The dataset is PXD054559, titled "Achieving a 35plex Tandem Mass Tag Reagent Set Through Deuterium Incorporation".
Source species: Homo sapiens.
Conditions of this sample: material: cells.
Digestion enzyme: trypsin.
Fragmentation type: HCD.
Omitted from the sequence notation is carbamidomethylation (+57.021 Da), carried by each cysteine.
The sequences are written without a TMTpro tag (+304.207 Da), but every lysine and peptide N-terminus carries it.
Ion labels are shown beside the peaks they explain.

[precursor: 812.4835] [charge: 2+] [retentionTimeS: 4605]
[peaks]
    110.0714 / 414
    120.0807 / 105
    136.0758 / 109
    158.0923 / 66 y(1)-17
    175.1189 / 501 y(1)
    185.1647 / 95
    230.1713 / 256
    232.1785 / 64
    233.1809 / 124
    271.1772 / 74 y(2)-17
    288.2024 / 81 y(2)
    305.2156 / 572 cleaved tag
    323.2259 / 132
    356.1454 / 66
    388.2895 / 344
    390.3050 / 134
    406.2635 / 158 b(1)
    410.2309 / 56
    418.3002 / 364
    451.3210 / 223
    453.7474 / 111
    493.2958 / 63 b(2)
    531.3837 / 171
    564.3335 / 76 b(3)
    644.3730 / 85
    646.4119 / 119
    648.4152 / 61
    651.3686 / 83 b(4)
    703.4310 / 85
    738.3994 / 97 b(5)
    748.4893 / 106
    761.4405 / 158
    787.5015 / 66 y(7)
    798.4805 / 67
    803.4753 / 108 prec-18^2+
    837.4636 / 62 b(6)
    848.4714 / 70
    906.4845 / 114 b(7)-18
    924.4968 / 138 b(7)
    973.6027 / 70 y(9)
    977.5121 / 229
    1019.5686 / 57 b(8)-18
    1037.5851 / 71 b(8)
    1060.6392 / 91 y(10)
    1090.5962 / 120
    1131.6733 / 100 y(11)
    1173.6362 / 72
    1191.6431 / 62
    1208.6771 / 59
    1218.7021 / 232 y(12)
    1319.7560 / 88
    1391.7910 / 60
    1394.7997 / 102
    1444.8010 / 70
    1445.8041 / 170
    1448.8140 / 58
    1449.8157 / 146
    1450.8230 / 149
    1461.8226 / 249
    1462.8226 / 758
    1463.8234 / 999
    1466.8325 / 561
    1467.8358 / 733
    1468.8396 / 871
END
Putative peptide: TSASSVSLLSVLR - 99%
PTMs: only the fixed ones; Elemental formula: C64[13C]7H127N17[15N]2O23; Theoretical neutral mass: 1622.9528 Da; Protein: Activating molecule in BECN1-regulated autophagy protein 1 (AMBRA1, Q9C0C7); Position in protein: 440-452; Order not shown by the fragments: L9-V11